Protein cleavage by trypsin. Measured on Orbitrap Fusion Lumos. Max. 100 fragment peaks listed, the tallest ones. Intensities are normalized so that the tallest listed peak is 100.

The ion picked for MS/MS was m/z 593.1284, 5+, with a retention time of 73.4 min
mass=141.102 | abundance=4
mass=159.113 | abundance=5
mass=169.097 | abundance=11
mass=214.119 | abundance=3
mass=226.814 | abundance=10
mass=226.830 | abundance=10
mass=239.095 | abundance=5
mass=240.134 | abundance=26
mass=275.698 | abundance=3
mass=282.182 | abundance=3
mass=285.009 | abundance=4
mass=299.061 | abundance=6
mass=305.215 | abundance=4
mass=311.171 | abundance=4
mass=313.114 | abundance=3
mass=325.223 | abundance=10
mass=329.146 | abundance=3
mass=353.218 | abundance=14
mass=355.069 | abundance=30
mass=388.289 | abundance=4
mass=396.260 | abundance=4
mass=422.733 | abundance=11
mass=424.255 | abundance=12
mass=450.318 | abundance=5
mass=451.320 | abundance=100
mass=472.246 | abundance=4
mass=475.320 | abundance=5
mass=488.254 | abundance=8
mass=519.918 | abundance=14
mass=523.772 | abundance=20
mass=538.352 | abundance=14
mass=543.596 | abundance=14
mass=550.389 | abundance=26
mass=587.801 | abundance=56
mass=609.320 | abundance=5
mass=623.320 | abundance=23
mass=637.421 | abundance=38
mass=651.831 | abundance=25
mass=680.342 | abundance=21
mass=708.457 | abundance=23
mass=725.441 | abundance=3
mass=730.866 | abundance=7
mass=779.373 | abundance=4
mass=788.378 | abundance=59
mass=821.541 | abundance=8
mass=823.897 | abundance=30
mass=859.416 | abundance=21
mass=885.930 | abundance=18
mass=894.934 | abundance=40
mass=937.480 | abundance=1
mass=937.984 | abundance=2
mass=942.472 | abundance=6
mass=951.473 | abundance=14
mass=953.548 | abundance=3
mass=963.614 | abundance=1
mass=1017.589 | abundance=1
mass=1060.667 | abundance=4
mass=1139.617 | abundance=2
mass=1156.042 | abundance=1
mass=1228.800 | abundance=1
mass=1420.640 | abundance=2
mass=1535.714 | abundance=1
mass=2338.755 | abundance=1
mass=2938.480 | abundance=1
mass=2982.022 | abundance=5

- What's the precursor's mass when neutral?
  Take the m/z, subtract 1.00728, multiply what remains by 5, and you get 2960.606 Da.

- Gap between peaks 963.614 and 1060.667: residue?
  Difference 97.053, in line with proline (P) (residue mass 97.053).

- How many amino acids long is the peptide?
  It contains 26 residues.

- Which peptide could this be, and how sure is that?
  (tmtpro)-GGGRPDMAQAGGTDAAALPAALASVK(tmtpro)
Conf.: 0.99
Alternative assignments: n/a

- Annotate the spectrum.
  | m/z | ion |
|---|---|
| 451.320 | y1 |
| 550.389 | y2 |
| 275.698 | y2++ |
| 637.421 | y3 |
| 708.457 | y4 |
| 821.541 | y5 |
| 963.614 | y7 |
| 1060.667 | y8 |
| 422.733 | b6++ |
| 488.254 | b7++ |
| 523.772 | b8++ |
| 587.801 | b9++ |
| 623.320 | b10++ |
| 651.831 | b11++ |
| 680.342 | b12++ |
| 730.866 | b13++ |
| 788.378 | b14++ |
| 823.897 | b15++ |
| 859.416 | b16++ |
| 894.934 | b17++ |
| 951.473 | b18++ |
| 779.373 | b14-H2O++ |
| 885.930 | b17-H2O++ |
| 942.472 | b18-H2O++ |
| 141.102 | internal PA-CO |
| 169.097 | internal PA |
| 214.119 | internal AAA |
| 240.134 | internal PAA |
| 282.182 | internal ALP |
| 329.146 | internal DAAA |
| 353.218 | internal AALP |
| 424.255 | internal PAALA |
| 305.215 | intact tag |